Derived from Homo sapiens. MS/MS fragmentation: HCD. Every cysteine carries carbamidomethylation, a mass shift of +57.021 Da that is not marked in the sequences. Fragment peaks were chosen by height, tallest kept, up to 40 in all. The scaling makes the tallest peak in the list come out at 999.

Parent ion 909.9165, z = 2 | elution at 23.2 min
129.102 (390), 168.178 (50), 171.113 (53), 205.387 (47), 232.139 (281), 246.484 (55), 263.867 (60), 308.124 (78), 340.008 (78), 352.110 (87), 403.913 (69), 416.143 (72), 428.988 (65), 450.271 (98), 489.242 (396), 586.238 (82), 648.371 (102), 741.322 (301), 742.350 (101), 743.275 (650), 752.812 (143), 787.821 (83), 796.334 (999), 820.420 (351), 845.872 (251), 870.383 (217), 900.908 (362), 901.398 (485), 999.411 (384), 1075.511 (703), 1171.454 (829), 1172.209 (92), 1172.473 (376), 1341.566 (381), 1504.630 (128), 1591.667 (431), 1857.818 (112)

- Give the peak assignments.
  {"int GI": 171.11, "y2": 232.14, "int SYG": 308.12, "y4": 489.24, "y10^2": 586.24, "b6": 648.37, "y6": 741.32, "y13^2": 752.81, "y14-NH3^2": 787.82, "y14^2": 796.33, "b8": 820.42, "y15^2": 845.87, "y7": 870.38, "prec-H2O^2": 900.91, "prec-NH3^2": 901.40, "y8": 999.41, "y10": 1171.45, "y12": 1341.57, "y13": 1504.63, "y14": 1591.67}

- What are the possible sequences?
  KVSYGIGDEEHDQEGR
Confidence: confident, 99%

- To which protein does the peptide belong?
  DNA repair nuclease/redox regulator APEX1 (APEX1, P27695), residues 141 to 156.

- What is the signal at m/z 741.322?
  You are looking at y6 at m/z 741.322, which corresponds to the last 6 residues (HDQEGR), charge 1+.

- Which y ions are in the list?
  y2, y4, y6, y7, y8, y10, y12, y13, y14 and y15.